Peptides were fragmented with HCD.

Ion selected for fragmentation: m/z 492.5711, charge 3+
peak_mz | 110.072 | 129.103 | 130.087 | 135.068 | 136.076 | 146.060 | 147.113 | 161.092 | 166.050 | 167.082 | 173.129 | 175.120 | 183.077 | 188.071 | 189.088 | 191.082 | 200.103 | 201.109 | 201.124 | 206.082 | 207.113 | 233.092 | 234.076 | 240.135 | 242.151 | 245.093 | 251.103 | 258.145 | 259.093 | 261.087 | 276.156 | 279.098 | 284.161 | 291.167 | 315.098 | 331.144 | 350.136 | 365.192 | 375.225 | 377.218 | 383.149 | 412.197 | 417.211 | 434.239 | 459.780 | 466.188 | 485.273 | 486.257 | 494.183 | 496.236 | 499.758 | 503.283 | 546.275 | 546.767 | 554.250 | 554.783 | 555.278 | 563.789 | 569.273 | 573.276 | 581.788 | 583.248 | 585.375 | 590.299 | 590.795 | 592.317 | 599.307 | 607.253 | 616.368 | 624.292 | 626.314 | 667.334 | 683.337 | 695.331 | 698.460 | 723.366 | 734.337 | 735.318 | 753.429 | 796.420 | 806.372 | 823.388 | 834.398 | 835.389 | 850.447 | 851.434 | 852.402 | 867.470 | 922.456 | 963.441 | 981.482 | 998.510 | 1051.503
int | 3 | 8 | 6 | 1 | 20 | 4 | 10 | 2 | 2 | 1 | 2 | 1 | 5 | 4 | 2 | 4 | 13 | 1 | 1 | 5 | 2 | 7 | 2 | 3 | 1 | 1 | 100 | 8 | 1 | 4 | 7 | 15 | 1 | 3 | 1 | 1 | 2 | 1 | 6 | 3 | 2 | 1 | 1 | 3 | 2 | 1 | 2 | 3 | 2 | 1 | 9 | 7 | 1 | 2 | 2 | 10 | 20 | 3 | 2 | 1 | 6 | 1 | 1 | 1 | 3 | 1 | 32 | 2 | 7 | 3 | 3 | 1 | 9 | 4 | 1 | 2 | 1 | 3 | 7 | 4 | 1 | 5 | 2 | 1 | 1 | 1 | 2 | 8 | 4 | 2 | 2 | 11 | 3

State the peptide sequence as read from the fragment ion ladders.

The precursor ion at m/z 492.5711 carries charge 3+, so its neutral mass is 1474.691 Da.

In the y series, reading runs from the C-terminus and begins at water plus a proton (19.018):
y1 147.113: +128.095 = K
y2 276.156: +129.043 = E
y3 375.225: +99.069 = V
y4 503.283: +128.058 = Q
y5 616.368: +113.085 = L/I
y6 753.429: +137.061 = H
y7 867.470: +114.041 = N
y8 998.510: +131.040 = M
Delta (MH+ - last y): 477.19 = a stretch of undetermined residues

b ions in order from the N-terminus, measured from a proton (1.007):
b2 279.098: +278.091 = perhaps D + Y, or F + M, or M + M(+15.99) (order unknown)
b3 350.136: +71.038 = A

Given the precursor mass, the b ion at 350.136 and the y ion at 998.510 break bonds that are 128.06 apart: Q

Result: (278.091 Da)AQMNHLQVEK, incomplete where a mass is shown. Each L may be isoleucine.

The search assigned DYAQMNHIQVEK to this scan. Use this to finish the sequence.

Gap 278.091 -> DY (278.090)
Calculated mass 1474.687 Da; observed 1474.691 Da.

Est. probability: 99%
Peaks accounted for:
110.072	immonium H
129.103	y1-H2O
130.087	y1-NH3
136.076	immonium Y
147.113	y1
200.103	internal-AQ
201.109	internal-AQ 13C
242.151	internal-IQ
251.103	a2
258.145	y2-H2O
261.087	b2-H2O
276.156	y2
279.098	b2
331.144	internal-AQM
350.136	b3
365.192	internal-NHI
375.225	y3
377.218	y6 2+
383.149	internal-MNH
434.239	y7 2+
485.273	y4-H2O
486.257	y4-NH3
496.236	internal-MNHI
499.758	y8 2+
503.283	y4
554.783	y9-H2O 2+
555.278	y9-NH3 2+
563.789	y9 2+
590.299	y10-H2O 2+
590.795	y10-NH3 2+
599.307	y10 2+
616.368	y5
753.429	y6
850.447	y7-NH3
867.470	y7
981.482	y8-NH3
998.510	y8